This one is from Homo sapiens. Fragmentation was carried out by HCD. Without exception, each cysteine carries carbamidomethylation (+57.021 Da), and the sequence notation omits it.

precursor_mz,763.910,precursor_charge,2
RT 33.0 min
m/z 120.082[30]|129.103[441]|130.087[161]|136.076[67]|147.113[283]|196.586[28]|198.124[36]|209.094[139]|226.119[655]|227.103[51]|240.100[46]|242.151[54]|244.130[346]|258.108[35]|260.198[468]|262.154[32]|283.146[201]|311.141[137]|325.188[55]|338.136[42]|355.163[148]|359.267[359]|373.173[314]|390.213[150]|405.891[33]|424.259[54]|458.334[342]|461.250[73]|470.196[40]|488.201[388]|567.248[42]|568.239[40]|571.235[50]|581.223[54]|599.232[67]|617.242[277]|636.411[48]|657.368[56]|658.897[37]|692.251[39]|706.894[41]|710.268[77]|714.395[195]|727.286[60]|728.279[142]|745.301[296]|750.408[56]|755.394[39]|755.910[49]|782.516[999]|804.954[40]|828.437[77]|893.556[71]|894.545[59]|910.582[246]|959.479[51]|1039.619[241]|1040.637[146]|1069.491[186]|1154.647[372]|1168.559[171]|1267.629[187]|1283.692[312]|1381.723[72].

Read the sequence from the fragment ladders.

Neutral mass 1525.805 Da (precursor m/z 763.910, 2+).

With water plus a proton (19.018) as the starting point, the y ladder from the C-terminus reads:
y1 147.113: +128.095 = K
y2 260.198: +113.085 = L/I
y3 359.267: +99.069 = V
y4 458.334: +99.067 = V
y? 782.516: +324.182 = a stretch that the mass alone does not identify
y? 910.582: +128.066 = Q
y? 1039.619: +129.037 = E
y? 1154.647: +115.028 = D
y? 1283.692: +129.045 = E
Gap from the last y ion to MH+: 243.12 = tentatively D + K, or G + W, or R + S, order unknown

With a proton (1.007) as the starting point, the b ladder from the N-terminus reads:
b2 244.130: +243.123 = tentatively D + K, or R + S, order unknown
b3 373.173: +129.043 = E
b4 488.201: +115.028 = D
b5 617.242: +129.041 = E
b6 745.301: +128.059 = Q
b? 1069.491: +324.190 = a stretch that the mass alone does not identify
b? 1168.559: +99.068 = V
b? 1267.629: +99.070 = V
Spacing between the final b ion and MH+ minus water: 241.17 = tentatively K + L/I, order unknown

That gives (243.123 Da)EDEQ(324.190 Da)VVLK; these steps do not settle the rest. Each L may be isoleucine.

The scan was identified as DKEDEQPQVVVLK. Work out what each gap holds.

DK accounts for the 243.123 gap (calc. 243.122).
PQV accounts for the 324.190 gap (calc. 324.180).
The peptide's calculated mass is 1525.799 Da.

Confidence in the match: 0.99
Identified fragments:
y7 782.516
b2-H2O 226.119
y2 260.198
y1-H2O 129.103
b4 488.201
y10 1154.647
y3 359.267
b2 244.130
y4 458.334
b3 373.173
y11 1283.692
b6 745.301
y1 147.113
b5 617.242
y8 910.582
y9 1039.619
b11 1267.629
b9 1069.491
b10 1168.559
y1-NH3 130.087
b3-H2O 355.163
b6-NH3 728.279
y8-NH3 893.556
b5-H2O 599.232
b6-H2O 727.286
int. PQV 325.188
int. PQVV 424.259
b2-NH3 227.103
int. PQVVVL 636.411
int. EQ-H2O 240.100
b4-H2O 470.196
precursor-NH3++ 755.394
int. EQ 258.108